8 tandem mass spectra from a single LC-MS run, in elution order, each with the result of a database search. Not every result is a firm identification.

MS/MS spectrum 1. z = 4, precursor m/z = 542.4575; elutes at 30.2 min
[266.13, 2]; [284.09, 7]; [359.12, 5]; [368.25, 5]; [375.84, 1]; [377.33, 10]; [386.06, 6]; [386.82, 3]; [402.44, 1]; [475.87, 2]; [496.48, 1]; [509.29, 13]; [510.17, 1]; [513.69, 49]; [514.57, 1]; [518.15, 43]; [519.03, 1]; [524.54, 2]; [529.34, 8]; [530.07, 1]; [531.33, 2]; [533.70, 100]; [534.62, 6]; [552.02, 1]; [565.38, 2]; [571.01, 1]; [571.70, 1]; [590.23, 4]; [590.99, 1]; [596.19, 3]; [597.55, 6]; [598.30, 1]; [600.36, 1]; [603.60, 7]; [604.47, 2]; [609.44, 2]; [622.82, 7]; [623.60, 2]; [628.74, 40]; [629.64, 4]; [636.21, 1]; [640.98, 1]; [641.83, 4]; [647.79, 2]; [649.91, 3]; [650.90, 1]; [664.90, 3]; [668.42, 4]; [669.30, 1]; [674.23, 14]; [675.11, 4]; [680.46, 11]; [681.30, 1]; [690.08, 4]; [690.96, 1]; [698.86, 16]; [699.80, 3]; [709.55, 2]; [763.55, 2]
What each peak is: 284.09 is y2 +HK, 680.46 is y17^3+, 359.12 is b3 +KDD, 698.86 is b12^2+, 509.29 is b13^3+ +E, 628.74 is b16^3+ +KDD, 266.13 is y2-H2O, 377.33 is y6-H2O^2+, 649.91 is b12-H3PO4^2+, 518.15 is precursor-H3PO4^4+
Putative IDs:
1. KDDS(+79.97)HSAEDSEDEKDDHK [low]
2. KDDSHS(+79.97)AEDSEDEKDDHK [very low]
3. KDDSHSAEDS(+79.97)EDEKDDHK [very low]

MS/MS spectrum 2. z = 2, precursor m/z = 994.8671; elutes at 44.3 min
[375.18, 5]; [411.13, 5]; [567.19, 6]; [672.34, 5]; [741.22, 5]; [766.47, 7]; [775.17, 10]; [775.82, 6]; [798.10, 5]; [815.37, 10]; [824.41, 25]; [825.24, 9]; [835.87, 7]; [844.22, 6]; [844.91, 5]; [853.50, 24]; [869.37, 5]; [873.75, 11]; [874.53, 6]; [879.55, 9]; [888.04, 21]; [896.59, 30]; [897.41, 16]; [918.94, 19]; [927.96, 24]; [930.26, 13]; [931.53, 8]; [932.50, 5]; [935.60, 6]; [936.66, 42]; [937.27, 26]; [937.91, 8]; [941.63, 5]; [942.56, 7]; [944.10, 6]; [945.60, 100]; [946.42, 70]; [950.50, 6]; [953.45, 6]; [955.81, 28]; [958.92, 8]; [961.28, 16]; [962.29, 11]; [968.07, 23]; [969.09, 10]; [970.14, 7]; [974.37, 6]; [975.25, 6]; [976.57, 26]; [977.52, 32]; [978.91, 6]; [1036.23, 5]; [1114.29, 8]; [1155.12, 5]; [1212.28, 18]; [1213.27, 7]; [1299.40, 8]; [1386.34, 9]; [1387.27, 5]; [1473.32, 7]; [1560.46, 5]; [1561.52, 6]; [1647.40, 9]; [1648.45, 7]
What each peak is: 375.18 is y3 +VEK, 953.45 is y7, 1155.12 is y9 +SD, 1212.28 is y10 +G, 1299.40 is y11 +S, 1386.34 is y12 +S, 1473.32 is y13 +S, 1560.46 is y14 +S, 1647.40 is y15 +S, 824.41 is y15^2+, 873.75 is y16^2+ +V, 930.26 is y17^2+ +L, 1036.23 is b11, 1114.29 is y10-H3PO4, 775.17 is y15-H3PO4^2+, 815.37 is y15-H2O^2+, 411.13 is b4-H2O, 672.34 is b7-H2O, 945.60 is precursor-H3PO4^2+, 1213.27 is y10 M+1, 1561.52 is y14 M+1
Putative IDs:
1. ELVSSSSSGSDS(+79.97)DS(+79.97)EVEK [fairly high]

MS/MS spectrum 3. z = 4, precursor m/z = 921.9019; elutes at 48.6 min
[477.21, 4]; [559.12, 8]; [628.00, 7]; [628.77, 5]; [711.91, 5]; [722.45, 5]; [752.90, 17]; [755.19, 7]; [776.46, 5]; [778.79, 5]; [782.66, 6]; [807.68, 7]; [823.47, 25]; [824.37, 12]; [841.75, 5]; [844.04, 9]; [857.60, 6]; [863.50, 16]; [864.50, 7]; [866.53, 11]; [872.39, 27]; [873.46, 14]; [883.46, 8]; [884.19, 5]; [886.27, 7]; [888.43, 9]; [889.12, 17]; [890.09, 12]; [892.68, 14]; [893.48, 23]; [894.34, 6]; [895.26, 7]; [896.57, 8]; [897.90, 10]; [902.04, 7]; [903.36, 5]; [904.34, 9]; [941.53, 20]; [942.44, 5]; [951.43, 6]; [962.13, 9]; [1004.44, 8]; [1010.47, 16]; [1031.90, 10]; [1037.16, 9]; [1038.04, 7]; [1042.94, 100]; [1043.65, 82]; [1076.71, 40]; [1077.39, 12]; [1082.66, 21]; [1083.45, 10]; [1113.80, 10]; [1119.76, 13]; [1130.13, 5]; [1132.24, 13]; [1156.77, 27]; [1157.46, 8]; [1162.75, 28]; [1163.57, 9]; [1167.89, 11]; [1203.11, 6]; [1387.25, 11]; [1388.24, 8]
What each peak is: 477.21 is y4, 752.90 is y14^2+, 941.53 is y17^2+ +PVT(+79.97), 1031.90 is y18^2+ +T(+79.97), 1082.66 is y19^2+ +T, 1132.24 is y20^2+ +V, 755.19 is y20^3+, 1167.89 is y21^2+ +A, 778.79 is y21^3+, 1203.11 is y22^2+ +A, 1387.25 is y26^2+, 1042.94 is y29^3+ +PQQ, 1076.71 is y30^3+ +T, 1119.76 is y31^3+ +E, 1162.75 is y32^3+ +E, 559.12 is b5, 902.04 is b18-H3PO4^2+, 1010.47 is y28^3+ or y29-H3PO4^3+, 897.90 is precursor-H3PO4^4+
Putative IDs:
1. AQEETPQQPEAAAAVTT(+79.97)PVT(+79.97)PAGHSHPETNSNEK [medium]
2. AQEETPQQPEAAAAVT(+79.97)TPVT(+79.97)PAGHSHPETNSNEK [very low]

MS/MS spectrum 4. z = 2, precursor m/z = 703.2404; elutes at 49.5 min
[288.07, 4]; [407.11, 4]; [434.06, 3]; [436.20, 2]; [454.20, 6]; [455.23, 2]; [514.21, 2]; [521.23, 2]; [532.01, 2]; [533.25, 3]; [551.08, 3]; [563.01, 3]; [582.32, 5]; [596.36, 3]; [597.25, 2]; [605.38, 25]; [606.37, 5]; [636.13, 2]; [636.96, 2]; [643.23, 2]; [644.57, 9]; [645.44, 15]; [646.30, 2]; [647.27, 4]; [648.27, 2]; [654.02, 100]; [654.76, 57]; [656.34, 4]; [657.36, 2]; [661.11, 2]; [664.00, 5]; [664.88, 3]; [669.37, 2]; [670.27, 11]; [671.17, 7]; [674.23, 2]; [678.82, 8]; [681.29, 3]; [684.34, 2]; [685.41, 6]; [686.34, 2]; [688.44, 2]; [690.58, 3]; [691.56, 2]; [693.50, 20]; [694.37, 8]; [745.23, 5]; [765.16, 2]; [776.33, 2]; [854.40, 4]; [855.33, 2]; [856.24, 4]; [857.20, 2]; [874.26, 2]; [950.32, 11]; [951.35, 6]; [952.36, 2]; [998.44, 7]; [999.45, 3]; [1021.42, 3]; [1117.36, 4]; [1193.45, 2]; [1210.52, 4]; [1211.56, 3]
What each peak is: 521.23 is y4, 688.44 is y5 +S(+79.97), 745.23 is y6 +G, 874.26 is y7 +E, 532.01 is b5, 661.11 is b6 +E, 670.27 is y5-H2O, 647.27 is y6-H3PO4, 776.33 is y7-H3PO4, 856.24 is y7-H2O, 434.06 is b5-H3PO4, 643.23 is b6-H2O, 654.02 is precursor-H3PO4^2+, 857.20 is y7-H2O M+1
Putative IDs:
1. SGS(+79.97)GYEGS(+79.97)TSWK [low]
2. SGS(+79.97)GYEGSTS(+79.97)WK [very low]
3. SGS(+79.97)GYEGST(+79.97)SWK [very low]
4. S(+79.97)GSGYEGS(+79.97)TSWK [very low]

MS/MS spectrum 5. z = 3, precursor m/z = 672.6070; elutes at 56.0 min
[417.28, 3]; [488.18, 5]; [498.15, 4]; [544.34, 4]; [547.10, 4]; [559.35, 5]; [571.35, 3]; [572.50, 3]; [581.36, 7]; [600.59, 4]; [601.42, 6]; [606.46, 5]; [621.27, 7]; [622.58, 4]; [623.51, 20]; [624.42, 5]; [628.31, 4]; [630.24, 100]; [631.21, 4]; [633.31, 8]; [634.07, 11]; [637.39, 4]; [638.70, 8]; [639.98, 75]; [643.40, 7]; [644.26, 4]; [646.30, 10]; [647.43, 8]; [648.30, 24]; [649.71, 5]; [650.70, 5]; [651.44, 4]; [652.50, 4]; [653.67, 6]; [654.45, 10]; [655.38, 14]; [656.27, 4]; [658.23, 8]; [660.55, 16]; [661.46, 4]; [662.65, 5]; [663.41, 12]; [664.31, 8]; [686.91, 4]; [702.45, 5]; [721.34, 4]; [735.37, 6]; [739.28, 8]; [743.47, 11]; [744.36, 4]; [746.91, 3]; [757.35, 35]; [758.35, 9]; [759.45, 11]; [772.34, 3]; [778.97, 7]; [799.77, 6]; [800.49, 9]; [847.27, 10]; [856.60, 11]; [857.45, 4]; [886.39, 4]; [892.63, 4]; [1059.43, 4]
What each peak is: 630.24 is y11^2+, 778.97 is y14^2+ +SPI, 757.35 is b8, 800.49 is y8-H3PO4, 634.07 is y6 or b12-H2O^2+, 639.98 is precursor-H3PO4^3+, 758.35 is b8 M+1
Putative IDs:
1. MGPSSSPIPS(+79.97)PS(+79.97)PSPTDSK [very low]
2. MGPSSSPIPS(+79.97)PSPSPTDS(+79.97)K [very low]
3. MGPSSSPIPS(+79.97)PSPS(+79.97)PTDSK [very low]
4. MGPSSSPIPS(+79.97)PSPSPT(+79.97)DSK [very low]

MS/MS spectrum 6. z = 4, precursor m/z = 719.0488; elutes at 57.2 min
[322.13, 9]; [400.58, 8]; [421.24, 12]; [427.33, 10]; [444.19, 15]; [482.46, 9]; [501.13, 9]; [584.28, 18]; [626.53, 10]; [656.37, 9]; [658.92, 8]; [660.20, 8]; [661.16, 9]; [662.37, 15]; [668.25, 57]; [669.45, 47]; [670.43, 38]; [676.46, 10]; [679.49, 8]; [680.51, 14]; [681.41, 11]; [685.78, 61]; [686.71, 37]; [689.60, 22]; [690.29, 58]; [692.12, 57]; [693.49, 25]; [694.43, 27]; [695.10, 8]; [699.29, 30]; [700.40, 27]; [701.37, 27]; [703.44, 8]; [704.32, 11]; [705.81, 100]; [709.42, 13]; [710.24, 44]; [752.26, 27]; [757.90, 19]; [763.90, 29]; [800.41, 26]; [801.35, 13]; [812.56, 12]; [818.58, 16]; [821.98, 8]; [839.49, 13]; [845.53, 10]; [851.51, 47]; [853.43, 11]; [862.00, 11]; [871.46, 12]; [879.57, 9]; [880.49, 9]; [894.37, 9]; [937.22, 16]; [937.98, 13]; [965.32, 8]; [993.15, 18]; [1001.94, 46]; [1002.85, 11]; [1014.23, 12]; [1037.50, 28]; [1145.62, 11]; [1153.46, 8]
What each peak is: 322.13 is y2 +FR, 421.24 is y3 +V, 584.28 is y4 +Y, 699.29 is y5 +D, 800.41 is y6 +T, 871.46 is y7 +A, 680.51 is y11^2+, 845.53 is y14^2+ +SDK, 757.90 is b14^2+, 937.22 is b17^2+ +EDD, 1001.94 is b18^2+ +E, 668.25 is b18^3+, 1037.50 is b19^2+ +A, 692.12 is b19^3+, 1145.62 is b21^2+ +TD, 851.51 is b23^3+ +YV, 853.43 is y7-H2O, 801.35 is y6 M+1
Putative IDs:
1. RSPQGSSES(+79.97)TSSDKEDDEATDYVFR [very low]
2. RS(+79.97)PQGSSESTSSDKEDDEATDYVFR [very low]
3. RSPQGSSESTS(+79.97)SDKEDDEATDYVFR [very low]
4. RSPQGSSEST(+79.97)SSDKEDDEATDYVFR [very low]

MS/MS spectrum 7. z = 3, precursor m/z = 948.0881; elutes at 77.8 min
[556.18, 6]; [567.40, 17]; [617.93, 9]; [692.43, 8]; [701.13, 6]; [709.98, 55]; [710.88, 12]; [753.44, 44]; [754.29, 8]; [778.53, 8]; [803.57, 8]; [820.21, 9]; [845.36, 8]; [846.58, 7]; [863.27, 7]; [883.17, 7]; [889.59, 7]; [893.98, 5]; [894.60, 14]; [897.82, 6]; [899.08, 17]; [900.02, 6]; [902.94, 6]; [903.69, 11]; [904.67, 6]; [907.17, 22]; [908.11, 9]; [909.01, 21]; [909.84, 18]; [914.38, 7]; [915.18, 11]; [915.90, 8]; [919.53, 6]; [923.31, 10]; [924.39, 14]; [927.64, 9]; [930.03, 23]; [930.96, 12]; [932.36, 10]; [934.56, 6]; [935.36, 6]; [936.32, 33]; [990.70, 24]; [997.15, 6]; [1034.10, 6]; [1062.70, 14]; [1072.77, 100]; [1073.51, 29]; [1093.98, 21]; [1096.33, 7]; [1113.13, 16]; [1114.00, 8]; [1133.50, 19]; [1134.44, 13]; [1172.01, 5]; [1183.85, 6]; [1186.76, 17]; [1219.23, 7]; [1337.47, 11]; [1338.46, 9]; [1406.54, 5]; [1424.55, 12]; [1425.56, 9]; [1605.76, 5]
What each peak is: 820.21 is y8, 1133.50 is y11 +PSE, 567.40 is y11^2+, 617.93 is y12^2+ +T, 709.98 is y14^2+ +PS, 753.44 is y15^2+ +S, 907.17 is y18^2+ +PPL, 990.70 is y19^2+ +S(+79.97), 1034.10 is y20^2+ +S, 1062.70 is y21^2+ +G, 1113.13 is y22^2+ +T, 1186.76 is y23^2+ +F, 863.27 is b8, 1337.47 is b12, 1424.55 is b13 +S, 903.69 is b17^2+, 845.36 is b8-H2O, 1406.54 is b13-H2O, 932.36 is b9-H3PO4 or y9-NH3, 915.90 is precursor-H3PO4^3+, 1134.44 is y11 M+1, 1338.46 is b12 M+1, 1425.56 is b13 M+1
Putative IDs:
1. GYSYFTGSS(+79.97)PPLSPSTPSESPTFSPGK [fairly high]

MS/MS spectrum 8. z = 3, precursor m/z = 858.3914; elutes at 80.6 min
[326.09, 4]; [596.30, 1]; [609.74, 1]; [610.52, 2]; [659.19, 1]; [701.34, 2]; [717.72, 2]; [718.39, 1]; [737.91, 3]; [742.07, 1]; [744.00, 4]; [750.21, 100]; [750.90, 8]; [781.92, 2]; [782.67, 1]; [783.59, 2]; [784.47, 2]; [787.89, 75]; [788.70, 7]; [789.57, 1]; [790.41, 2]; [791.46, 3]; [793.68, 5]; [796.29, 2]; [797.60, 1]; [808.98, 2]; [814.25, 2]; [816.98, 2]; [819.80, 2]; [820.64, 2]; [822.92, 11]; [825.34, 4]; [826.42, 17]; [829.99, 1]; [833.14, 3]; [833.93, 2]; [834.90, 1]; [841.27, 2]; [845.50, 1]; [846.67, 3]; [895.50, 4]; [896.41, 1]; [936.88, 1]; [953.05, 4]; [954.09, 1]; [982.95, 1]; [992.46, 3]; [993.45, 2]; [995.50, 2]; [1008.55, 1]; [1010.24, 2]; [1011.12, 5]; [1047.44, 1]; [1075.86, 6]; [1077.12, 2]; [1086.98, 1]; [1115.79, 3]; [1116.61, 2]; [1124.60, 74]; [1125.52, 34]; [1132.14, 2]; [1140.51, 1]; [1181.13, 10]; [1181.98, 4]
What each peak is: 895.50 is y16^2+, 953.05 is y17^2+ +D, 1124.60 is y20^2+ +PMD, 750.21 is y20^3+, 1181.13 is y21^2+ +L, 1132.14 is y21-H3PO4^2+, 822.92 is b22-H2O^3+
Putative IDs:
1. LVLPMDDSEPALNSLDDTRHS(+79.97)PA [low]
2. LVLPMDDS(+79.97)EPALNSLDDTRHSPA [very low]
3. LVLPMDDSEPALNS(+79.97)LDDTRHSPA [very low]

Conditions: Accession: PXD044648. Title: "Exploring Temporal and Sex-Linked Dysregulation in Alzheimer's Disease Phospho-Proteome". The sample derives from Mus musculus. Global hippocampal phosphoproteome profiling of the 5XFAD familial Alzheimer's disease mouse model versus wild-type mice across three ages (three, six and nine months) with equal numbers of males and females. These runs belong to the nine-month time point. Hippocampus lysed in 2% SDS with protease/phosphatase inhibitors, FASP digestion with LysC/trypsin, C18 desalting, TiO2 phosphopeptide enrichment; 300 ng injected, randomized; NanoAcquity UPLC with Orbitrap Elite LC-MS/MS. Conditions of this sample: material: hippocampus; time: 9 months of age; extract: TiO2-enriched phosphopeptides. The digesting enzyme was trypsin. Instrument: LTQ Orbitrap Elite (fragmentation by CID). Low-resolution MS/MS; allow 0.5 m/z on fragment masses.